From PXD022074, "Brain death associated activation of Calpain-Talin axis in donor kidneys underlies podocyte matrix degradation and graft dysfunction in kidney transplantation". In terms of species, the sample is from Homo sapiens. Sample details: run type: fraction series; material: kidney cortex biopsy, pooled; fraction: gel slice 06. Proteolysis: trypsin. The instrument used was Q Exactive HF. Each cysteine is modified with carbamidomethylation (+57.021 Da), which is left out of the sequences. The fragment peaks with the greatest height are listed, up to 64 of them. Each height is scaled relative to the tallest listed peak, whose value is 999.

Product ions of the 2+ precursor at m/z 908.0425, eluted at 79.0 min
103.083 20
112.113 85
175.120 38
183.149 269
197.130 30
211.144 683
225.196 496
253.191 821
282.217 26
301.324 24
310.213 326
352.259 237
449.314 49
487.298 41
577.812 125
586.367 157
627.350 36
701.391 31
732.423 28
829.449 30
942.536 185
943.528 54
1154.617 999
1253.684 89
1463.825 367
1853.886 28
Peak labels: a1 112.113, y1 175.120, internal PL-CO 183.149, internal VP 197.130, internal PL 211.144, a2 225.196, b2 253.191, internal LVP 310.213, b3 352.259, b4 449.314, y4 487.298, y10^2 577.812, y5 586.367, y11^2 627.350, y6 701.391, y7 829.449, y8 942.536, y10 1154.617, y11 1253.684, y13 1463.825
Sequence: [+26.0157]-LLVPLVPDLQDVAQLR, probable, 85%
Modified residues: an acetaldehyde adduct on the N-terminus; Calculated monoisotopic mass: 1814.0666 Da; Matched intensity: 97%; Cleavages seen: 11 of 15; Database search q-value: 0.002; From protein: Extended synaptotagmin-1 (ESYT1, Q9BSJ8); Protein positions: 308-323; Taxon: Homo sapiens; Measured neutral mass: 1814.070 Da; Order taken from the database: L1-L2, P7-D8, A13-L15